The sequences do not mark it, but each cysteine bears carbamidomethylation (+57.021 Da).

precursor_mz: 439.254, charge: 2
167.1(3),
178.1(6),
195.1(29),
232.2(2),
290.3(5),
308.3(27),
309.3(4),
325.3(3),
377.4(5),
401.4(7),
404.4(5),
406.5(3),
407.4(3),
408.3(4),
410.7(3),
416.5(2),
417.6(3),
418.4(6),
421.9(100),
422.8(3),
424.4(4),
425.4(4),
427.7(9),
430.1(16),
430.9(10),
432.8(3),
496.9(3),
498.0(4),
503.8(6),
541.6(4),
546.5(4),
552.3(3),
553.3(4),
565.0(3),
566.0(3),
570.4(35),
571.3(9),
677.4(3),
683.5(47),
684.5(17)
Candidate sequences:
1. GHLQPLGR - 99%
Monoisotopic mass: 876.4930 Da
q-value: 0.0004
Identified fragments: a2 (167.1), b2 (195.1), y2 (232.2), b3-H2O (290.3), b3 (308.3), b4-H2O (418.4), prec-H2O^2+ (430.1), y5-NH3 (553.3), y5 (570.4), y5 isotope (571.3), y6 (683.5), y6 isotope (684.5)

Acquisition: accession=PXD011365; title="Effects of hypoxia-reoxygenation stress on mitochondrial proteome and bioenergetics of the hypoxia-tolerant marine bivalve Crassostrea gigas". The sample was prepared from Magallana gigas. Conditions of this sample: material: gill mitochondria; extract: phosphoprotein-enriched mitochondrial proteins. Protease: trypsin. MS2 resolution: low (0.5 m/z tolerance).